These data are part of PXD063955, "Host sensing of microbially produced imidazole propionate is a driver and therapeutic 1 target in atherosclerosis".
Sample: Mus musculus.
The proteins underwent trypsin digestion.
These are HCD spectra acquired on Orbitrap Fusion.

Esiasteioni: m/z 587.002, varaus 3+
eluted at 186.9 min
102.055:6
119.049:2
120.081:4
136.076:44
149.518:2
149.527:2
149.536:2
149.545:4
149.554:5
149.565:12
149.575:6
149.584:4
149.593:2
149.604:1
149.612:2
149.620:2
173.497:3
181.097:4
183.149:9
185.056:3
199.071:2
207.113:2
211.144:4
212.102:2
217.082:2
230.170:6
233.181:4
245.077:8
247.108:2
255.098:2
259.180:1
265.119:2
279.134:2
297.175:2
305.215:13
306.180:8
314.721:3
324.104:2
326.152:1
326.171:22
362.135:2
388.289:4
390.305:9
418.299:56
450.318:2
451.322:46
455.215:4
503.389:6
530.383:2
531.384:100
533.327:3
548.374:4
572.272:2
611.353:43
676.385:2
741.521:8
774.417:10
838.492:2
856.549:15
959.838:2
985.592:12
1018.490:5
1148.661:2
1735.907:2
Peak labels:
531.384 b2
418.299 b1
451.322 y1
136.076 Imm-Y
611.353 y2
326.171 internal PID
856.549 b5
305.215 tag ion
985.592 b6
774.417 y3
183.149 internal IP-CO
390.305 a1
245.077 internal DE
306.180 y2 2+
741.521 b4
503.389 a2
102.055 Imm-E
1018.490 y5
455.215 internal PIDE
211.144 internal IP
217.082 internal DE-CO
1148.661 b7
324.104 internal YC(cam)
Match: (tmtpro)-LIPIDEYC(cam)K(tmtpro) - 0.99
Elemental formula: C68[13C]14H133N13[15N]4O22S; Explained intensity: 79%; Protein match: SH3 and PX domain-containing protein 2B (Sh3pxd2b, A2AAY5); Protein's organism: Mus musculus; Measured neutral mass: 1757.984 Da